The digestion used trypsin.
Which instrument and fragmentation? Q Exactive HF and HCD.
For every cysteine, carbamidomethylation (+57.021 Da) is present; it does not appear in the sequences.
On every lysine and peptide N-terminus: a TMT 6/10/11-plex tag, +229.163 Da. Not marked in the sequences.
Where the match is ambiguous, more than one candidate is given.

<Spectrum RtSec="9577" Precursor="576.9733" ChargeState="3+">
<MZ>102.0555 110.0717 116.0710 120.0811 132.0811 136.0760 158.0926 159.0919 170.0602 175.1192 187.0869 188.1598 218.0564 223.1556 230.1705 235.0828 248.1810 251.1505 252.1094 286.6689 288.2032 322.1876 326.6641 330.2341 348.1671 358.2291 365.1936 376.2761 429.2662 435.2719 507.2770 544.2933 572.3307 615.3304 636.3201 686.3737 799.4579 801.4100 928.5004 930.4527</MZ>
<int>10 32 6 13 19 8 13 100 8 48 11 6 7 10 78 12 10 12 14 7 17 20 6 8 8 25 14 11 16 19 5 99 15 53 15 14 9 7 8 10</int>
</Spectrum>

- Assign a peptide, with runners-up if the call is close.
  QADAWELNHLFR
Estimated probability: 0.99

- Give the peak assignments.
  102.06 → E immonium
110.07 → H immonium
120.08 → F immonium
158.09 → y1-NH3
159.09 → W immonium
175.12 → y1
223.16 → internal-HL-CO
230.17 → whole tag
251.15 → internal-HL
252.11 → internal-NH
286.67 → y4 2+
322.19 → y2
330.23 → a1
358.23 → b1
365.19 → internal-LNH
429.27 → b2
435.27 → y3
544.29 → b3
572.33 → y4
615.33 → b4
686.37 → y5
799.46 → y6
801.41 → b5
928.50 → y7
930.45 → b6

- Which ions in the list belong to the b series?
  b1, b2, b3, b4, b5 and b6.

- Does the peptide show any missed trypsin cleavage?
  Zero missed sites.